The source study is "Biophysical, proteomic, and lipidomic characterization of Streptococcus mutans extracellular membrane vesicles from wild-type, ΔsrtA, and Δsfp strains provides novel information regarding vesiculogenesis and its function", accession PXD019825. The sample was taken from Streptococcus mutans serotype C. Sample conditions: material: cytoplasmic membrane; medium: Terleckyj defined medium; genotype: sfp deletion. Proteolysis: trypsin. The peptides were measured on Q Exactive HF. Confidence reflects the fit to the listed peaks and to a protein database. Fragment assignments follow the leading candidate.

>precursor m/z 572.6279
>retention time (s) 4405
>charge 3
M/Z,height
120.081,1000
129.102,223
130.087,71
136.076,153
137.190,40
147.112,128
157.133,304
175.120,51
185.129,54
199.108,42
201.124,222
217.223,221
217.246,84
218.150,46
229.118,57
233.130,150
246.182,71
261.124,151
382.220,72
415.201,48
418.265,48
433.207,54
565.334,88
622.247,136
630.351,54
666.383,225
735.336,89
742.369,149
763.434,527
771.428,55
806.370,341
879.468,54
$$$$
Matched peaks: 147.11 y1 +K, 218.15 y2 +A, 418.27 y4 +SL, 565.33 y5 +F, 666.38 y6 +T, 763.43 y7 +P, 382.22 y7²⁺, 622.25 b6, 735.34 b7 +L, 806.37 b8 +A, 129.10 y1-H2O, 130.09 y1-NH3, 201.12 y2-NH3, 742.37 y14-NH3²⁺, 199.11 b2-NH3, 157.13 internal LA-CO, 185.13 internal LA, 229.12 internal DL, 433.21 internal PTFS, 120.08 imm. F
Putative peptide: KSSM[Oxidation]GDLAFPTFSLAK
Confidence in the match: firm, 99%
Mods: oxidation on M4; Elemental formula: C77H122N18O24S; Mass error: +1.1 ppm; Bond coverage: 9 of 15; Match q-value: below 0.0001; Protein match: Arginine--tRNA ligase (argS, Q8DRW2); Location: 32-47